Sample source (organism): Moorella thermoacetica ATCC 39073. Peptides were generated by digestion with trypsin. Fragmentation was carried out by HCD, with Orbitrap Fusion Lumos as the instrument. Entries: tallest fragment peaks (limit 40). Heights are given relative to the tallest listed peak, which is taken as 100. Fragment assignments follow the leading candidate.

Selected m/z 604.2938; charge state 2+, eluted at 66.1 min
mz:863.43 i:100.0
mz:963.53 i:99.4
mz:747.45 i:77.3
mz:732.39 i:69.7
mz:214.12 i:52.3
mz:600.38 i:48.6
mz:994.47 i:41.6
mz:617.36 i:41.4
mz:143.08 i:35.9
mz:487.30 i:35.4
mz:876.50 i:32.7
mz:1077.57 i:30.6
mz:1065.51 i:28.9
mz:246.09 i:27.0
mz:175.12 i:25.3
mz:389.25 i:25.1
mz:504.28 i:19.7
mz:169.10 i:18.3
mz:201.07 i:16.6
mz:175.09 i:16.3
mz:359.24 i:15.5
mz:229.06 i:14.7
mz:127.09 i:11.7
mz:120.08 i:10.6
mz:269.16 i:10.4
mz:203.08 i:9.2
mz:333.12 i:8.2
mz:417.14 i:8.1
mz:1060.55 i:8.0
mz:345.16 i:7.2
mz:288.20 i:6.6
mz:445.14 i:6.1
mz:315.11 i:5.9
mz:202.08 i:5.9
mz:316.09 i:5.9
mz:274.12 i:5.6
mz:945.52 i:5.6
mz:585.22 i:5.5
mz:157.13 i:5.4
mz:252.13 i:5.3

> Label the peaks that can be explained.
b2 at 143.08 | AM-CO internal at 175.09 | y1 at 175.12 | AM internal at 203.08 | b3 at 214.12 | AAM internal at 274.12 | b4 at 345.16 | y3 at 389.25 | y4 at 504.28 | y5 at 617.36 | y6 at 732.39 | y7 at 863.43 | y8 at 994.47 | y9 at 1065.51

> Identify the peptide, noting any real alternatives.
AAAMMDIDLTR (0.99)
Probably mixed in: MNSEFIQALR/2 at m/z 604.80, with b2 at 246.09 | y2 at 288.20 | b3 at 333.12 | y3 at 359.24 | y4 at 487.30 | y5 at 600.38 | y6 at 747.45 | y7 at 876.50 | y8 at 963.53 | y9 at 1077.57